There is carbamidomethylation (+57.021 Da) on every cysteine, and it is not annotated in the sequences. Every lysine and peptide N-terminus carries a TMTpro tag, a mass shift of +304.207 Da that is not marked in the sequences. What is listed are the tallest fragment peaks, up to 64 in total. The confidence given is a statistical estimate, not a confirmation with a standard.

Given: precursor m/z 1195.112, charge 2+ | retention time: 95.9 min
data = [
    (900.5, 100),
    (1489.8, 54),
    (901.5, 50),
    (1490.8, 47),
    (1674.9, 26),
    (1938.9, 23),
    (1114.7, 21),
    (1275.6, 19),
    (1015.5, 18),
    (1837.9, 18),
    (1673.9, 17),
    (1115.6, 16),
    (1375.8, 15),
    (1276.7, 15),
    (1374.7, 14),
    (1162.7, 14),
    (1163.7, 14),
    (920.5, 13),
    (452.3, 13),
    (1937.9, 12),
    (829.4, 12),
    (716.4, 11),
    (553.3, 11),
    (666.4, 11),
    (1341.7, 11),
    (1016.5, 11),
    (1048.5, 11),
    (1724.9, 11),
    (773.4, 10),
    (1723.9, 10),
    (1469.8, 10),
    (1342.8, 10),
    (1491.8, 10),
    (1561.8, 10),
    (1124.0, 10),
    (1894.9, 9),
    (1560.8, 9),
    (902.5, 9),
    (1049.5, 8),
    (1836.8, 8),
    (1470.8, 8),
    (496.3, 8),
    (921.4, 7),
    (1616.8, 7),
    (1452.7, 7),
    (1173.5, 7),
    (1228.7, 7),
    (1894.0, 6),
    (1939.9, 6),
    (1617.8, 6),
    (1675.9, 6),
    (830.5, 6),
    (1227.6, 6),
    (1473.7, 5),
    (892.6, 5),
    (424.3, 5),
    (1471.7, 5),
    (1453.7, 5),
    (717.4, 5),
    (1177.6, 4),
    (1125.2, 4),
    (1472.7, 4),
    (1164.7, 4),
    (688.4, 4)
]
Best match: FTYGFQNIVDAYGIGTYR
Certainty: 99%
Mods: only the fixed ones
Elemental formula: C106[13C]7H162N24[15N]2O31
Intensity explained: 81%
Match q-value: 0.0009
From protein: V-type proton ATPase 116 kDa subunit a 1 (ATP6V0A1, Q93050)
Protein's organism: Homo sapiens
Neutral mass: 2388.209 Da
What each peak is: 424.3 is a1 | 452.3 is b1 | 496.3 is y4 | 553.3 is b2 | 666.4 is y6 | 688.4 is a3 | 716.4 is b3 | 717.4 is b3 isotope | 773.4 is b4 | 829.4 is y7 | 830.5 is y7 isotope | 892.6 is a5 | 900.5 is y8 | 901.5 is y8 isotope | 920.5 is b5 | 921.4 is b5 isotope | 1015.5 is y9 | 1016.5 is y9 isotope | 1048.5 is b6 | 1049.5 is b6 isotope | 1114.7 is y10 | 1115.6 is y10 isotope | 1162.7 is b7 | 1227.6 is y11 | 1275.6 is b8 | 1276.7 is b8 isotope | 1341.7 is y12 | 1342.8 is y12 isotope | 1374.7 is b9 | 1375.8 is b9 isotope | 1452.7 is y13-NH3 | 1453.7 is y13-NH3 isotope | 1469.8 is y13 | 1470.8 is y13 isotope | 1489.8 is b10 | 1490.8 is b10 isotope | 1560.8 is b11 | 1561.8 is b11 isotope | 1616.8 is y14 | 1617.8 is y14 isotope | 1673.9 is y15 | 1723.9 is b12 | 1724.9 is b12 isotope | 1836.8 is y16 | 1894.0 is b14 | 1894.9 is b14 isotope | 1937.9 is y17

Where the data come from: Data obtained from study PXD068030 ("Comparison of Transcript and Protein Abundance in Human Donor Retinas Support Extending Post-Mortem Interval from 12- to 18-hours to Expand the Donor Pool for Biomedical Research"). Organism of origin: Homo sapiens. Conditions of this sample: material: retina (macular punch inferior to fovea); mixed in multiplex: post-mortem interval 12 h and 18 h, 7 donors; fraction: high pH fraction 33% acetonitrile. Digestion was done with trypsin. Spectra were recorded on Orbitrap Eclipse using CID fragmentation. Fragment tolerance: 0.5 m/z.